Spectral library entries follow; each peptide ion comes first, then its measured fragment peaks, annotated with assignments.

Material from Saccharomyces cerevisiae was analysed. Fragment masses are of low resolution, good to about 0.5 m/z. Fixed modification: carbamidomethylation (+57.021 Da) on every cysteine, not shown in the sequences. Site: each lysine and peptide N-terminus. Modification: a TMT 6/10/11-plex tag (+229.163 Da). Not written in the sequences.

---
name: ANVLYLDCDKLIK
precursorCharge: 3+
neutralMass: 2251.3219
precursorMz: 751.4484
mz: [230.1,301.2,376.2,415.2,464.8,480.4,481.3,486.2,489.3,490.4,514.3,529.0,564.3,602.5,612.7,617.8,618.5,627.4,628.4,675.5,686.1,699.4,720.4,721.4,730.6,732.0,733.9,736.2,737.7,740.5,742.4,745.7,790.5,791.5,801.6,802.6,803.5,806.8,813.9,826.2,870.0,870.8,882.8,894.6,903.4,904.4,919.7,928.5,939.2,940.1,977.0,1012.5,1018.5,1019.6,1039.6,1040.3,1041.2,1047.8,1048.6,1049.8,1077.4,1293.5,1294.5,1295.6]
abundance: [61,31,168,106,99,999,56,69,102,32,122,51,32,81,39,659,486,151,102,107,100,90,32,36,45,154,48,51,30,50,29,86,86,42,30,51,32,33,205,140,129,119,222,72,57,30,67,30,197,92,198,208,290,266,95,58,74,395,757,609,32,174,191,33]
assignment: [null,"b1","y1","b2",null,"y4++",null,"a3","y2","y2 13C","b3",null,null,"y3",null,"y6++",null,"b4",null,"y7++",null,null,null,null,null,"y8++",null,null,null,null,null,"precursor-H2O+++","b5","b5 13C",null,null,null,null,"y9++","b10++","y10++",null,"b11++",null,"b6","b6 13C","y11++",null,"b12++",null,"y12++",null,"b7",null,null,null,null,null,null,null,null,"b9",null,null]
How sure: confident

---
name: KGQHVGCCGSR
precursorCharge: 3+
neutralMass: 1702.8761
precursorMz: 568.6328
mz: [372.8,384.2,386.3,386.9,432.4,441.1,441.8,444.0,455.2,456.2,490.5,491.2,498.7,504.8,505.7,508.5,511.5,512.2,515.8,516.6,520.7,525.6,527.0,528.0,533.7,536.1,538.2,543.0,547.5,548.3,549.0,550.6,551.6,552.5,553.4,554.7,556.9,557.9,559.0,559.8,562.6,563.6,584.2,586.7,609.1,613.3,631.1,635.9,668.2,674.6,696.5,712.7,737.6,738.3,751.1,756.9,765.0,765.9,772.9,773.8,775.1,788.8,794.8,932.1]
abundance: [46,47,44,81,106,203,72,41,340,41,118,64,53,316,59,93,61,48,135,62,112,44,50,48,87,48,103,81,66,53,114,420,65,152,54,69,73,83,157,131,227,39,75,110,39,43,38,40,39,46,294,39,55,38,74,49,123,91,58,672,999,71,86,68]
assignment: [null,null,null,"b3++",null,null,null,null,"b4++",null,null,null,null,"b5++",null,null,null,null,null,null,null,null,null,null,"b6++",null,null,null,null,null,null,null,null,null,null,null,null,null,null,null,"precursor-H2O+++",null,null,null,null,null,null,null,null,null,null,null,null,null,null,null,null,null,null,null,null,null,null,null]
How sure: fairly confident